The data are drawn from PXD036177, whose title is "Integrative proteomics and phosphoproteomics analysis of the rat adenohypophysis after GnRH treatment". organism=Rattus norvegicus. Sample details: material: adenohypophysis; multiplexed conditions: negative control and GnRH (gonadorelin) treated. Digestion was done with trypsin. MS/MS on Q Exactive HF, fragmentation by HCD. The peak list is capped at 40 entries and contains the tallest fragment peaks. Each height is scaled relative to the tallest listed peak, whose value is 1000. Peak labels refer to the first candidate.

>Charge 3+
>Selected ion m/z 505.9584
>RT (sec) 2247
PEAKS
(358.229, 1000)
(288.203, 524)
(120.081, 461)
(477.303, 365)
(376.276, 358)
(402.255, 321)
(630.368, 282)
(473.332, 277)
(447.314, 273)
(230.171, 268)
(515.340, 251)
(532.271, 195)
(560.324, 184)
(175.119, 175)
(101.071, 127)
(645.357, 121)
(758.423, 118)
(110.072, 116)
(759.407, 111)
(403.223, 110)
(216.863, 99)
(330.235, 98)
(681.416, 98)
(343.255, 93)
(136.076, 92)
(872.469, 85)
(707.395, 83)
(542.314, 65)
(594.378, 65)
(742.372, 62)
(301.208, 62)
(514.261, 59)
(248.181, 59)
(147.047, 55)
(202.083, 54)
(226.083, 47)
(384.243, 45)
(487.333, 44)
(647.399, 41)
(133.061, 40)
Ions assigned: 376.276: y1+ +K[+229.1629]; 447.314: y2+ +A; 594.378: y3+ +F; 681.416: y4+ +S; 301.208: b1+ +[+229.1629]-A; 358.229: b2+ +G; 560.324: b4+ +TT; 707.395: b5+ +F; 542.314: b4-H2O+; 330.235: a2+; 101.071: imm. Q; 120.081: imm. F; 230.171: whole tag
Putative IDs:
1) [+229.1629]-AGTTFQSFAK[+229.1629], almost certain, 99%
Chemical formula: C64[13C]8H112N14[15N]2O19; Mass error: +2.3 ppm; Intensity explained: 45%; Backbone bonds with an ion: 8 of 9; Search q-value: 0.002; Protein match: Deoxyribonuclease-2-alpha (Dnase2, Q9QZK8); Observed mass: 1514.853 Da
Probably mixed in: [+229.1629]-ATIDQNLEDLR (3+, m/z 506.28): 175.119: y1+; 288.203: y2+; 402.255: b2+; 515.340: b3+; 532.271: y4+; 630.368: b4+; 645.357: y5+; 758.423: b5+; 872.469: b6+